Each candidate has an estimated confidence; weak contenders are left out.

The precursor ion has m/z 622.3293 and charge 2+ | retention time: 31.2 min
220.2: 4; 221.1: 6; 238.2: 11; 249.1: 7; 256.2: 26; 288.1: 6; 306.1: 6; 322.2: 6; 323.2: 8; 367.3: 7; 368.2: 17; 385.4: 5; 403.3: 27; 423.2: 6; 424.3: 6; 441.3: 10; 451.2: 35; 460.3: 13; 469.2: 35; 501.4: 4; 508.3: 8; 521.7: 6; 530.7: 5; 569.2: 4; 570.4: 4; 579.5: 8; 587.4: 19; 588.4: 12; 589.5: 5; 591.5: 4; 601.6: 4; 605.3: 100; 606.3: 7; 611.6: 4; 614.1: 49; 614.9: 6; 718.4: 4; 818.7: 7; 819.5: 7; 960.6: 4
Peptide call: AIVAATESGSTAR[Label:13C(6)15N(4)] 0.99
Formula: C44[13C]6H88N12[15N]4O20; Calculated mass: 1242.6443 Da; Precursor mass error: -0.2 ppm; Share of listed intensity explained: 9%; Bond coverage: 1 of 12; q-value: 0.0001; From protein: Pyruvate kinase (pyk, Q99TG5); Residues: 374-386; Protein's organism: Staphylococcus aureus
Labelled peaks: y2 or a3 (256.2) | y2-H2O (238.2) | y6-H2O (570.4) | y5 (501.4)

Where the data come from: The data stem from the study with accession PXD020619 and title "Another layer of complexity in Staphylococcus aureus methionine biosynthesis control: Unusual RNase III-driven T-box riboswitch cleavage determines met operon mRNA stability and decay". Organism(s): Staphylococcus aureus subsp. aureus str. Newman. enzyme=trypsin. Fragmentation | CID. Fragment m/z values are accurate only to about 0.5.